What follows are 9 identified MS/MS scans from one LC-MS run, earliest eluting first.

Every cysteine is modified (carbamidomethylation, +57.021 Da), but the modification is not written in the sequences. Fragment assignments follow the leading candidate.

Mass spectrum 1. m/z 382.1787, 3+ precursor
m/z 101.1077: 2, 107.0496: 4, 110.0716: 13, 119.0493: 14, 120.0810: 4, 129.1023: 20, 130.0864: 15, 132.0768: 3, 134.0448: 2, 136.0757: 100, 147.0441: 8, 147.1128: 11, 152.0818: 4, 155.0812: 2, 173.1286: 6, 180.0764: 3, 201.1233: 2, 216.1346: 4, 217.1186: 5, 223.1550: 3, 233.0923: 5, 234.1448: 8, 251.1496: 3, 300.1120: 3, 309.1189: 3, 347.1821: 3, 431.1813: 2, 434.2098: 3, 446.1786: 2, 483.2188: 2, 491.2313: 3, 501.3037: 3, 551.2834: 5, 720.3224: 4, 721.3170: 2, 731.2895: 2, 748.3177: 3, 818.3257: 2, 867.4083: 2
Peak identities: y1 (147.1128) | y2 (234.1448) | y5 (551.2834) | y7 (867.4083) | y7²⁺ (434.2098) | y8²⁺ (491.2313) | b6 (748.3177) | y1-H2O (129.1023) | y1-NH3 (130.0864) | y2-H2O (216.1346) | y2-NH3 (217.1186) | b6-NH3 (731.2895) | a6 (720.3224) | PG internal (155.0812) | NCR internal (431.1813) | Imm-K (101.1077) | Imm-Y (136.0757)
Ranked matches:
* YNCRPGYSK, 99%
PTMs: only the fixed ones
Share of listed intensity explained: 67%
Neutral mass: 1143.514 Da

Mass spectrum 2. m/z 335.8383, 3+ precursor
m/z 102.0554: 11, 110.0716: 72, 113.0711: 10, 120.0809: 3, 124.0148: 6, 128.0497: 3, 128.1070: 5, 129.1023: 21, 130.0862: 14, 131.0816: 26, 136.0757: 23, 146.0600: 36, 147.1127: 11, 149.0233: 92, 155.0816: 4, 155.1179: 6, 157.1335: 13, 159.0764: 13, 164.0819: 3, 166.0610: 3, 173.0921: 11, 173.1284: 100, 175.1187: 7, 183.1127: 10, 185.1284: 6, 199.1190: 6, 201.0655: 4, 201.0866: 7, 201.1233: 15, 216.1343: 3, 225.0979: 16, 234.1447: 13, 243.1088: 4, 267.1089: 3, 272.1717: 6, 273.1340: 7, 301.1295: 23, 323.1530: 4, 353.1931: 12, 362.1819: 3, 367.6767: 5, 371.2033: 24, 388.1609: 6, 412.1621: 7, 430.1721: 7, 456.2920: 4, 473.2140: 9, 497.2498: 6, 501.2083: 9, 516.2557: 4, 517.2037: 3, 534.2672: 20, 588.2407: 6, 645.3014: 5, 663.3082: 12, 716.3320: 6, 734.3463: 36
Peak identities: y1 (175.1187) | y2 (272.1717) | y4 (534.2672) | y5 (663.3082) | b6²⁺ (367.6767) | y4-H2O (516.2557) | y5-H2O (645.3014) | y5-H2O²⁺ (323.1530) | b6-H2O (716.3320) | Imm-E (102.0554) | Imm-F (120.0809)
Ranked matches:
* KVDEDFPR, 90%
PTMs: none
Share of listed intensity explained: 10%
Neutral mass: 1004.493 Da

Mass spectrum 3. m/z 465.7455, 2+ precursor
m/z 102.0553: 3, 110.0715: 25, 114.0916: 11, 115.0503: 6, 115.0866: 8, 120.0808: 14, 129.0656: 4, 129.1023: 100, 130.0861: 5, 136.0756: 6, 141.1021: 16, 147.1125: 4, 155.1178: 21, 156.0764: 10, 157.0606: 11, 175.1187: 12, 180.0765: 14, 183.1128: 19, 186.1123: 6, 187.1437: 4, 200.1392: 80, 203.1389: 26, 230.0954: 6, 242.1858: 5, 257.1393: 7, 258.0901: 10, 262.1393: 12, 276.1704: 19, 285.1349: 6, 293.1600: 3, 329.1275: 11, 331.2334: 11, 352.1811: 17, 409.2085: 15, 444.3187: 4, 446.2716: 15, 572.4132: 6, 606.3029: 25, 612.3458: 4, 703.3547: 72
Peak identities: y1 (175.1187) | y4 (446.2716) | y5 (606.3029) | y6 (703.3547) | y6²⁺ (352.1811) | a2 (200.1392) | PCA internal (329.1275)
Ranked matches:
* NIPCAVTR, 99%
PTMs: only the fixed ones
Share of listed intensity explained: 35%
Neutral mass: 929.476 Da

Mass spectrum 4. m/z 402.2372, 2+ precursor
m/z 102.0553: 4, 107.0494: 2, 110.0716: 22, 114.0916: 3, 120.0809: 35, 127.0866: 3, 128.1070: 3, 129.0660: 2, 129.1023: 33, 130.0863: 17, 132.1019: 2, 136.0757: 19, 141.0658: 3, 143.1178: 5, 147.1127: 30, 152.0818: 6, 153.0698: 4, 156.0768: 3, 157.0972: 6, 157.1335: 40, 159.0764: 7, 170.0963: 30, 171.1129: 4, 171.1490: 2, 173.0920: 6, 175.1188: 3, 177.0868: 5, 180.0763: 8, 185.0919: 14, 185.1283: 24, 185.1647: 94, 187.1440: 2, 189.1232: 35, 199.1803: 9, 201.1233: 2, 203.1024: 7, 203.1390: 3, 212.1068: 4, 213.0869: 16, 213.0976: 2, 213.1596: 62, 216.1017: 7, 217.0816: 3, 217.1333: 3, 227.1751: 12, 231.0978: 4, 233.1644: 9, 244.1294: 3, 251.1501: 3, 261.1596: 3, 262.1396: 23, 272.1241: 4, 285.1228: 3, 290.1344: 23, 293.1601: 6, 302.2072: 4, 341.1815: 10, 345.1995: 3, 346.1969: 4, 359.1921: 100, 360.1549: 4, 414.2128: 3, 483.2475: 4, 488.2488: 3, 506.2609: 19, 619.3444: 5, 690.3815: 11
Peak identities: y1 (147.1127) | y2 (262.1396) | y3 (359.1921) | y4 (506.2609) | y5 (619.3444) | y6 (690.3815) | b2 (185.1283) | y1-H2O (129.1023) | y1-NH3 (130.0863) | y2-H2O (244.1294) | y3-H2O (341.1815) | y4-H2O (488.2488) | a2 (157.1335) | FPD internal (360.1549) | Imm-F (120.0809)
Ranked matches:
* LALFPDK, 99%
PTMs: none
Share of listed intensity explained: 42%
Neutral mass: 802.460 Da

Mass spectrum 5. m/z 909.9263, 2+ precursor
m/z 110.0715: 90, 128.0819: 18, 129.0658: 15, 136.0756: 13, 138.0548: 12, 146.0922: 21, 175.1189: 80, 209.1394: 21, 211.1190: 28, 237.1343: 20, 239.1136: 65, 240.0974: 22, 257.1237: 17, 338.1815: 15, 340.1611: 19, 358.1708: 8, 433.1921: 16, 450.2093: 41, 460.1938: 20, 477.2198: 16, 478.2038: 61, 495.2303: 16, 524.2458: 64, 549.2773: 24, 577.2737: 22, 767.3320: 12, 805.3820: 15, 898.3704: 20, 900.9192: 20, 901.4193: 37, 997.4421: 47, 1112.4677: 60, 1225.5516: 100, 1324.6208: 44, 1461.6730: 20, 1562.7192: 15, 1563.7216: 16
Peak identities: y1 (175.1189) | y4 (524.2458) | y6 (767.3320) | y7 (898.3704) | y8 (997.4421) | y9 (1112.4677) | y10 (1225.5516) | y11 (1324.6208) | y12 (1461.6730) | y13 (1562.7192) | b2 (257.1237) | b3 (358.1708) | b4 (495.2303) | b2-H2O (239.1136) | b2-NH3 (240.0974) | b3-H2O (340.1611) | b4-H2O (477.2198) | b4-NH3 (478.2038) | b5-NH3 (577.2737) | b7-NH3 (805.3820) | p-H2O²⁺ (900.9192) | p-NH3²⁺ (901.4193) | HV-CO internal (209.1394) | HV internal (237.1343) | THV internal (338.1815) | Imm-H (110.0715) | y13 13C (1563.7216)
Ranked matches:
* QQTHVLDVMQDSFDR, 99%
PTMs: none
Share of listed intensity explained: 82%
Neutral mass: 1817.838 Da

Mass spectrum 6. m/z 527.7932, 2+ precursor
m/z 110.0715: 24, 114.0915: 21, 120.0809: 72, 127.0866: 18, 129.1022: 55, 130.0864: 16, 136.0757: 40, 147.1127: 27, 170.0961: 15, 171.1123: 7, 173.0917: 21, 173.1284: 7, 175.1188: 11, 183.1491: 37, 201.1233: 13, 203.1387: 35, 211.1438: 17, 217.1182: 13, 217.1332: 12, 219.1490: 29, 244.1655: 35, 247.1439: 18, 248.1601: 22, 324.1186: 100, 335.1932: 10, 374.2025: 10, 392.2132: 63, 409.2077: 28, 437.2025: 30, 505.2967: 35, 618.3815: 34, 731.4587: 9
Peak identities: y1 (147.1127) | y2 (248.1601) | y3 (335.1932) | y4 (392.2132) | y5 (505.2967) | y6 (618.3815) | y7 (731.4587) | b3 (324.1186) | b4 (437.2025) | y1-H2O (129.1022) | y1-NH3 (130.0864) | y4-H2O (374.2025) | a4 (409.2077) | IG internal (171.1123) | PL-CO internal (183.1491) | PL internal (211.1438)
Ranked matches:
* [Gln->pyro-Glu]-QDPLLIGSTK, 99%
PTMs: cyclisation to pyroglutamate on the N-terminus
Share of listed intensity explained: 57%
Neutral mass: 1053.572 Da

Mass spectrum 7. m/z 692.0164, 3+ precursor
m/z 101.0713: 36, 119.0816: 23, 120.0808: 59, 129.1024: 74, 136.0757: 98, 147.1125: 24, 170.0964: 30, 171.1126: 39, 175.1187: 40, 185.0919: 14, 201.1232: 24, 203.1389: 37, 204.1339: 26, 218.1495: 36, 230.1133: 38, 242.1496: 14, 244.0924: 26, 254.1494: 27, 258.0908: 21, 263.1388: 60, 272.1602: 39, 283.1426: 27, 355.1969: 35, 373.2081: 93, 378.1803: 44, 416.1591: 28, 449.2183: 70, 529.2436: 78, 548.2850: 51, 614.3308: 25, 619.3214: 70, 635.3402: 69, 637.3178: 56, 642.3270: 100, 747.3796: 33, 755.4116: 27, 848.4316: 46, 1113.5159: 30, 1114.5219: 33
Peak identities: y1 (147.1125) | y2 (218.1495) | y3 (378.1803) | y4 (449.2183) | y5 (548.2850) | y6 (619.3214) | y7 (747.3796) | y8 (848.4316) | b5 (529.2436) | b6 (642.3270) | b7 (755.4116) | b10 (1113.5159) | y1-H2O (129.1024) | y2-NH3 (201.1232) | a6 (614.3308) | AVA internal (242.1496) | SAL-H2O internal (254.1494) | SAL internal (272.1602) | PCSA internal (416.1591) | Imm-Q (101.0713) | b10 13C (1114.5219)
Ranked matches:
* IPCSALLQDDITQAVACAK, 99%
PTMs: only the fixed ones
Share of listed intensity explained: 54%
Neutral mass: 2073.027 Da

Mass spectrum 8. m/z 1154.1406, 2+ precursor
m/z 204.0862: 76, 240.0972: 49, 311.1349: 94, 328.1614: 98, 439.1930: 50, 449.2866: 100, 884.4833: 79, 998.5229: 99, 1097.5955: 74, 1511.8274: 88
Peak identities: y8 (884.4833) | y9 (998.5229) | b3 (328.1614) | b10 (1097.5955) | b2-NH3 (240.0972) | b3-NH3 (311.1349) | b4-NH3 (439.1930)
Ranked matches:
* QQAQLNLSTLLVNPEAPTLTR, 90%
PTMs: none
Share of listed intensity explained: 67%
Neutral mass: 2306.267 Da

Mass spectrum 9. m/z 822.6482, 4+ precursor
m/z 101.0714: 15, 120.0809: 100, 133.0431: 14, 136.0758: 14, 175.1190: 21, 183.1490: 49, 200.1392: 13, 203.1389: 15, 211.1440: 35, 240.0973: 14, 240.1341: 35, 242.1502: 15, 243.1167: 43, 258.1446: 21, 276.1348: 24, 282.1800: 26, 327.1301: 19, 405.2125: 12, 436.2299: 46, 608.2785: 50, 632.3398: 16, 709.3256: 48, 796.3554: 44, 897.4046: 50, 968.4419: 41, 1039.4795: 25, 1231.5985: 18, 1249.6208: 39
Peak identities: y1 (175.1190) | y3 (436.2299) | y4²⁺ (276.1348) | y5 (608.2785) | y6 (709.3256) | y7 (796.3554) | y8 (897.4046) | y9 (968.4419) | y10 (1039.4795) | y12 (1249.6208) | b3 (258.1446) | b4 (405.2125) | b6 (632.3398) | y12-H2O (1231.5985) | b3-H2O (240.1341) | PL-CO internal (183.1490) | PL internal (211.1440) | LQ internal (242.1502) | PLA internal (282.1800) | Imm-Q (101.0714) | Imm-F (120.0809) | Imm-C(cam) (133.0431)
Ranked matches:
* GSLFQVASLQDCFLQQSEPLAATSTGDFNR, 90%
PTMs: only the fixed ones
Share of listed intensity explained: 86%
Neutral mass: 3286.564 Da

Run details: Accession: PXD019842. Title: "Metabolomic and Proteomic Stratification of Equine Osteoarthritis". The material is from Equus caballus. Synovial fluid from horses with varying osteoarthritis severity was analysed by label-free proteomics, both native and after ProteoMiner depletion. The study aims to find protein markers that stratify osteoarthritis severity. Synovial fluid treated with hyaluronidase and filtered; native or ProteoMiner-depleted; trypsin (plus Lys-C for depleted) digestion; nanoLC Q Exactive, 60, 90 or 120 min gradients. Sample conditions: material: synovial fluid; extract: ProteoMiner depleted. Enzyme used for proteolysis: trypsin. Acquisition was done on Q Exactive.